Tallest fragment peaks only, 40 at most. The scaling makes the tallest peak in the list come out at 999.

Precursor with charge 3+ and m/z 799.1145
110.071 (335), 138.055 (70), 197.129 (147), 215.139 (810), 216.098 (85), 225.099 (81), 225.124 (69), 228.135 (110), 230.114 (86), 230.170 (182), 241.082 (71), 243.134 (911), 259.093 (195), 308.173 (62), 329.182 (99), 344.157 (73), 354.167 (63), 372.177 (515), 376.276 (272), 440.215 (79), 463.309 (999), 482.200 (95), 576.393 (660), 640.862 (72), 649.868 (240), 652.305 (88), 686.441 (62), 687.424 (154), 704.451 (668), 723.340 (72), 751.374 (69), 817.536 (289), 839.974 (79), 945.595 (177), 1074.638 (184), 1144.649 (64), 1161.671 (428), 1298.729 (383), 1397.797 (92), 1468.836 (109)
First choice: IEELNTQVAVHSEQIQISK(tmt) [0.99]
Modifications: a TMT 6/10/11-plex tag on K19; Theoretical neutral mass: 2394.2957 Da; Precursor mass error: +10.8 ppm; Backbone bonds with an ion: 13 of 18; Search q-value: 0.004; Organism: Mus musculus; Residues the ladder does not order: I1-E2, L4-V8
Fragment ions: 110.071 [imm. H] | 215.139 [a2] | 216.098 [internal-NT] | 225.099 [internal-HS] | 225.124 [b2-H2O] | 228.135 [internal-LN] | 230.114 [internal-TQ] | 230.170 [whole tag] | 241.082 [internal-EE-H2O] | 243.134 [b2] | 259.093 [internal-EE] | 308.173 [internal-AVH] | 329.182 [internal-LNT] | 344.157 [internal-NTQ] | 354.167 [b3-H2O] | 372.177 [b3] | 376.276 [y1] | 463.309 [y2] | 482.200 [internal-HSEQ] | 576.393 [y3] | 640.862 [y9-H2O 2+] | 649.868 [y9 2+] | 686.441 [y4-H2O] | 687.424 [y4-NH3] | 704.451 [y4] | 817.536 [y5] | 839.974 [y13-NH3 2+] | 945.595 [y6] | 1074.638 [y7] | 1144.649 [y8-NH3] | 1161.671 [y8] | 1298.729 [y9] | 1397.797 [y10] | 1468.836 [y11]

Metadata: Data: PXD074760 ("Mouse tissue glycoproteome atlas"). Sampled organism(s): Mus musculus. This study builds a tissue-resolved N-glycoproteome and proteome atlas of adult male and female C57BL/6N mice across 19 tissues to find sex-linked glycosylation differences. For each tissue, digests from five male and five female mice plus a pooled reference were TMT11plex-labelled, then analysed as HILIC-enriched glycopeptide and unenriched peptide fractions. Experimental condition: strain: C57BL/6N; material: small intestine; extract: glycopeptide enriched (ZIC-HILIC); sex: 5 male and 5 female mice plus pooled reference in one TMT set. enzyme=trypsin. Spectra were acquired by HCD fragmentation; the instrument was Orbitrap Exploris 240.